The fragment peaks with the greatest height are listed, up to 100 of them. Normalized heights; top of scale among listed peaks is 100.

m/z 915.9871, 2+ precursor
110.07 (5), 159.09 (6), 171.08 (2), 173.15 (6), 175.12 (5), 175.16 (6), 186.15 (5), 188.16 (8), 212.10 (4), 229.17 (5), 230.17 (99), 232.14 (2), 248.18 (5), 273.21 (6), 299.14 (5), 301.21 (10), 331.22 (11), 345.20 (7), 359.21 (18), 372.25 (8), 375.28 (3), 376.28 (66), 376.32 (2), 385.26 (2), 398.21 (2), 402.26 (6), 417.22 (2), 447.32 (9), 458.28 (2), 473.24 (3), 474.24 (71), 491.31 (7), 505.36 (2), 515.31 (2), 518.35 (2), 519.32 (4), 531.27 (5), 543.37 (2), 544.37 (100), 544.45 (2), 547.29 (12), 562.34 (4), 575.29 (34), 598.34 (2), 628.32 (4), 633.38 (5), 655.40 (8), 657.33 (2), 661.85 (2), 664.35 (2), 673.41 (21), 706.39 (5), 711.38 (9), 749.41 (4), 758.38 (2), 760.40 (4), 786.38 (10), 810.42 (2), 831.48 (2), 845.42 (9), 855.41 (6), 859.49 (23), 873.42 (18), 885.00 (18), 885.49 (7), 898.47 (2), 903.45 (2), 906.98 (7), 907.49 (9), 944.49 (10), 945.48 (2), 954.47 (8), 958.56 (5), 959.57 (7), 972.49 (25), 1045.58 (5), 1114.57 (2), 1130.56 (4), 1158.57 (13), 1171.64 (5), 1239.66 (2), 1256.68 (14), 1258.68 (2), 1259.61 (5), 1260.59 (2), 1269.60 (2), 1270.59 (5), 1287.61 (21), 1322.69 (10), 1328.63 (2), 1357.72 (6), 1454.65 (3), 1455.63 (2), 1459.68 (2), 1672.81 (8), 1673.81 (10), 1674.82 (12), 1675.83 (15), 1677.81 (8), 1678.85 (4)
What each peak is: {"159.09": "imm. W", "212.10": "int. PN", "230.17": "intact tag", "299.14": "int. PNS", "331.22": "a1", "359.21": "b1", "376.28": "y1", "398.21": "int. PNSV", "447.32": "y2", "474.24": "b2", "544.37": "y3", "547.29": "a3", "575.29": "b3", "655.40": "y4-H2O", "673.41": "y4", "786.38": "b5", "845.42": "a6", "855.41": "b6-H2O", "859.49": "y5", "873.42": "b6", "906.98": "prec-H2O++", "907.49": "prec-H2O++ 13C", "944.49": "a7", "954.47": "b7-H2O", "958.56": "y6", "972.49": "b7", "1158.57": "b8", "1239.66": "y9-NH3", "1256.68": "y9", "1259.61": "a9", "1269.60": "b9-H2O", "1270.59": "b9-NH3", "1287.61": "b9"}
Interpretation: (+229.16)-EDTPNSVWEPAK(+229.16)
Confidence in the match: 99%
Lower-ranked matches: nothing close
Modifications: a TMT 6/10/11-plex tag on the N-terminus and a TMT 6/10/11-plex tag on K12
Backbone bonds with an ion: 10 of 11
Protein: Complement C1s subcomponent (C1S, P09871)
Position in protein: 297-308
Organism: Homo sapiens

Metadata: Species of origin: Homo sapiens. Recorded for this sample: run type: fraction series; material: synovial tissue; mixed groups: rheumatoid arthritis pools and osteoarthritis pools; extract: high pH reversed-phase peptide fraction. The digestion used trypsin. Fragmentation was carried out by HCD, with Q Exactive as the instrument.